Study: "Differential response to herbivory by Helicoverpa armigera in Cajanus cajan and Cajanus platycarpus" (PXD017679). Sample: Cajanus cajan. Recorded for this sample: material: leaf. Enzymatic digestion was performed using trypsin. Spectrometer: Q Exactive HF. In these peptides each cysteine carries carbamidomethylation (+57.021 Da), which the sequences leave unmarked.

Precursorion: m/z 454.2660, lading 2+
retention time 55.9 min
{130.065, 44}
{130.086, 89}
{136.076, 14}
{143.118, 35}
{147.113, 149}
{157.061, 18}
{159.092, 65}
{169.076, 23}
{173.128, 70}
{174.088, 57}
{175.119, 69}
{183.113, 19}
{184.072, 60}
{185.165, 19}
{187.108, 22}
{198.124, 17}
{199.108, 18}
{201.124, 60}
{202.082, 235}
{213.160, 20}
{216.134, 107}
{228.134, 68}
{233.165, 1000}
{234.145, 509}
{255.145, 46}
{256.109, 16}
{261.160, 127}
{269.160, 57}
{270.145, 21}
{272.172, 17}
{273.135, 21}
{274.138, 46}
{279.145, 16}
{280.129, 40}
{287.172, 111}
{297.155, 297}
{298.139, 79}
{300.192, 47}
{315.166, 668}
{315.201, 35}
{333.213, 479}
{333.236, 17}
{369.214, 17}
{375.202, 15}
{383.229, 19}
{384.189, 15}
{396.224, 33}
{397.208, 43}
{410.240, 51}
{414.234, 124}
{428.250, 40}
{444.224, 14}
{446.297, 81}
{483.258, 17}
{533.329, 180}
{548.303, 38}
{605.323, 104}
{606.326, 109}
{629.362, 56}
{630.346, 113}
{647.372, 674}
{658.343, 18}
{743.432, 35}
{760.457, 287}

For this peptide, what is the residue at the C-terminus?
Lysine, K.

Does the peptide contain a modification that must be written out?
No, there is none to report.

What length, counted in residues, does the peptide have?
It contains 8 residues.

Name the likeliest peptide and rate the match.
FLNSIVSK, probability 0.99

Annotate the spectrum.
147.113  y1+ +K
234.145  y2+ +S
333.213  y3+ +V
446.297  y4+ +I
533.329  y5+ +S
647.372  y6+ +N
760.457  y7+ +L
261.160  b2+ +FL
375.202  b3+ +N
130.086  y1-NH3+
216.134  y2-H2O+
315.201  y3-H2O+
629.362  y6-H2O+
630.346  y6-NH3+
743.432  y7-NH3+
444.224  b4-H2O+
233.165  a2+
173.128  int(SI-CO)
174.088  int(NS-CO)
183.113  int(SI-H2O)
184.072  int(NS-H2O)
185.165  int(IV-CO)
187.108  int(VS)
201.124  int(SI)
202.082  int(NS)
213.160  int(IV)
228.134  int(LN)
297.155  int(LNS-H2O)
300.192  int(SIV)
315.166  int(LNS)
414.234  int(NSIV)
428.250  int(LNSI)